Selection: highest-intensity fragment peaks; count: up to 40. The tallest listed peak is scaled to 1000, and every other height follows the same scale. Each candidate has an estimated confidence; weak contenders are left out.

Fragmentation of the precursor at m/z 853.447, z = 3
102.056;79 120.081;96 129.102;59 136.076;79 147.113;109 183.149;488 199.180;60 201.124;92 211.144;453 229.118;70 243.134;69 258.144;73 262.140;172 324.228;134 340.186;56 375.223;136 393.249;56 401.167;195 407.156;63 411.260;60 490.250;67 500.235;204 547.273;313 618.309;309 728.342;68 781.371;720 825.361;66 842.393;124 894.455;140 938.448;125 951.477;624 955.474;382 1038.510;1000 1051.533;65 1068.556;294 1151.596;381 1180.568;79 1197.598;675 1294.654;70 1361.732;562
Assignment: VGDEVVENLIEPLLSGIYAGDIDK
Confidence: 0.99
Elemental formula: C114H184N26O40
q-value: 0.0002
From protein: Coproporphyrinogen III oxidase (cgoX, P32397)
Position in protein: 160-183
Taxon: Bacillus subtilis
Fragment matches: 102.056 [imm E], 129.102 [a2], 136.076 [imm Y], 147.113 [y1], 183.149 [int. PL-CO], 201.124 [int. LS], 211.144 [int. PL], 229.118 [int. EV], 243.134 [int. IE], 258.144 [int. LSG], 262.140 [y2], 324.228 [int. PLL], 340.186 [int. IEP], 375.223 [y3], 401.167 [b4], 407.156 [int. YAGD], 411.260 [int. PLLS], 490.250 [y4], 500.235 [b5], 547.273 [y5], 618.309 [y6], 728.342 [b7], 781.371 [y7], 825.361 [b8-NH3], 842.393 [b8], 894.455 [y8], 938.448 [b9-NH3], 951.477 [y9], 955.474 [b9], 1038.510 [y10], 1051.533 [b10-NH3], 1068.556 [b10], 1151.596 [y11], 1180.568 [b11-NH3], 1197.598 [b11], 1294.654 [b12], 1361.732 [y13]

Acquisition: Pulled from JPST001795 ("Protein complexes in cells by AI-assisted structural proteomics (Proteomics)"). The sample is from Bacillus subtilis subsp. subtilis str. 168. Sample conditions: strain: 168. Protein digestion was performed with trypsin. Acquisition instrument: Q Exactive.